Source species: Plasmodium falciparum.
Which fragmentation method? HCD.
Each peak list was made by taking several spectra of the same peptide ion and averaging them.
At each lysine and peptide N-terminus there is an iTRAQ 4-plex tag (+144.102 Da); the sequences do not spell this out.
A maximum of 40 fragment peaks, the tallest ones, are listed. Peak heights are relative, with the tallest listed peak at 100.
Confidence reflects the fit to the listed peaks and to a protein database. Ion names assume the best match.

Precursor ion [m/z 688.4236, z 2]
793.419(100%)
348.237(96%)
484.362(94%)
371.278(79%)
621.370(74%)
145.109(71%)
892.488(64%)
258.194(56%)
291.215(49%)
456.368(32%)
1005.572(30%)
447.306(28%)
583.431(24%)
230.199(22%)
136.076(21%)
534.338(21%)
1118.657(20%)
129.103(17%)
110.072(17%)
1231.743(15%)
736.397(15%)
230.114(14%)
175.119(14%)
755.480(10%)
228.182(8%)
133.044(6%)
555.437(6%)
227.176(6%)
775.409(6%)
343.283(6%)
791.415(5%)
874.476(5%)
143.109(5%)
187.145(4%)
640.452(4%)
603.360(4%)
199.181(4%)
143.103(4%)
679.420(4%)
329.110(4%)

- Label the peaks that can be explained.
  291.215 → y1
348.237 → y2
447.306 → y3
534.338 → y4
621.370 → y5
736.397 → y6
793.419 → y7
892.488 → y8
1005.572 → y9
1118.657 → y10
258.194 → b1
371.278 → b2
484.362 → b3
583.431 → b4
640.452 → b5
755.480 → b6
603.360 → y5-H2O
775.409 → y7-H2O
874.476 → y8-H2O
230.199 → a1
343.283 → a2
456.368 → a3
555.437 → a4
679.420 → p-H2O²⁺
199.181 → int LL-CO
227.176 → int LL
145.109 → intact tag

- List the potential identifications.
  LLLVGDSSVGK
Estimated confidence: very strong, 99%
Other candidates: n/a

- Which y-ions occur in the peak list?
  y1, y2, y3, y4, y5, y6, y7, y8, y9 and y10.

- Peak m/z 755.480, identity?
  m/z 755.480 is labelled b6, which refers to the first 6 residues (LLLVGD), charge 1+.